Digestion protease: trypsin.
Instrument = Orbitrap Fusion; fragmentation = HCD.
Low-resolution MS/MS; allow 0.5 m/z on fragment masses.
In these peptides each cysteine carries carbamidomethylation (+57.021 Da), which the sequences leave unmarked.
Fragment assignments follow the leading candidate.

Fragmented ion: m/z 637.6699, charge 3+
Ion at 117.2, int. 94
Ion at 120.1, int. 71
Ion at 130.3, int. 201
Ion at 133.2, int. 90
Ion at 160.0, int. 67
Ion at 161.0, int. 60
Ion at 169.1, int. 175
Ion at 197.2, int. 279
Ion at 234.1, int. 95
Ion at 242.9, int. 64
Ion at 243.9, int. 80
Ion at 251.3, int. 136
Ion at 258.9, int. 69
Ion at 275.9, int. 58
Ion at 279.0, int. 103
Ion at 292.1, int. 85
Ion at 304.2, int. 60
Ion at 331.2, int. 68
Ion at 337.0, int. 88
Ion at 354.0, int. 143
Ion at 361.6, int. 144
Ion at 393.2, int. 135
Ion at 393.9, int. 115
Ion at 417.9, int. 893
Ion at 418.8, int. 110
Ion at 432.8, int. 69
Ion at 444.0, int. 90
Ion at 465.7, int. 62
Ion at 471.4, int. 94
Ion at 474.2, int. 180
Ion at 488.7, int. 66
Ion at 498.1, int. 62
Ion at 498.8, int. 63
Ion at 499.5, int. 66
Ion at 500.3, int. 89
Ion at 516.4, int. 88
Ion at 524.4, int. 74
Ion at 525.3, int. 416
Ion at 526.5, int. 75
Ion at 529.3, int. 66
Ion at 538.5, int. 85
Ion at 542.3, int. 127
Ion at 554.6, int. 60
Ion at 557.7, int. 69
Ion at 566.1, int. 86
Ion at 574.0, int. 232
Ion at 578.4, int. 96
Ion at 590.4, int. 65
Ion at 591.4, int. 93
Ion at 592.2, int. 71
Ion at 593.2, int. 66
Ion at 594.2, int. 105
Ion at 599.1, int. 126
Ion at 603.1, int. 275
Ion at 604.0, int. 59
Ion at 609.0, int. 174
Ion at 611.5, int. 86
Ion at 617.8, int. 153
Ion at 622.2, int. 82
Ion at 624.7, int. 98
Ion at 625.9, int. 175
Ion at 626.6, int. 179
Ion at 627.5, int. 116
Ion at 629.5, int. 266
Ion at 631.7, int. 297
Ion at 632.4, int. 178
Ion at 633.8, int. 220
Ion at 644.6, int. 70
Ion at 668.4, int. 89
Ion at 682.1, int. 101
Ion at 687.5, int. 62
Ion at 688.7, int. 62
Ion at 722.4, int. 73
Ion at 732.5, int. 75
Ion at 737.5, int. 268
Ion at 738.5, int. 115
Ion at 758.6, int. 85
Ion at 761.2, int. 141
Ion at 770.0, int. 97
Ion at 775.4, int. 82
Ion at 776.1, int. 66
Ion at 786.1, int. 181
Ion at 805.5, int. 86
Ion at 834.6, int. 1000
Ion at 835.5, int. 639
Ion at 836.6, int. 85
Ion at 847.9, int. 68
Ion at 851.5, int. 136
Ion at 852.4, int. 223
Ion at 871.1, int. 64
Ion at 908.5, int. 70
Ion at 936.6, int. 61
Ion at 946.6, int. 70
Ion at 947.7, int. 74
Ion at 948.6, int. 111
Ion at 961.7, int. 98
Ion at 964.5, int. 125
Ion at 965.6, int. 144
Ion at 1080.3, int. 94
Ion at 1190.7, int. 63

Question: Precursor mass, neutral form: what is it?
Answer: 1909.988 Da, found by subtracting 1.00728 from the m/z and multiplying the difference by 3.

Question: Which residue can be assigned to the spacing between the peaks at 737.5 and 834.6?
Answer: The match is proline (P): gap 97.1, residue mass 97.1.

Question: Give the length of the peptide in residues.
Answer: The peptide has 17 residues.

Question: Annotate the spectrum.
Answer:
F immonium	120.1
y2	234.1
a2	251.3
b2	279.0
y8^2	417.9
y5	525.3
y5+i	526.5
b6	722.4
y7	737.5
y7+i	738.5
y8	834.6
y8+i	835.5
b7	851.5
b8-H2O	946.6
y9	947.7
b8	964.5

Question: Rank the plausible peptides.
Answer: MFSQVEELLPVISFGSK (high, 99%)

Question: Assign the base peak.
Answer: Ion: y8. m/z: 834.6. Corresponds to the last 8 residues (PVISFGSK), charge 1+.

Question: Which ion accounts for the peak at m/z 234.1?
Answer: Peak m/z 234.1 -> y2: the last 2 residues (SK), charge 1+.

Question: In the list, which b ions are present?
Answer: b2, b6, b7 and b8.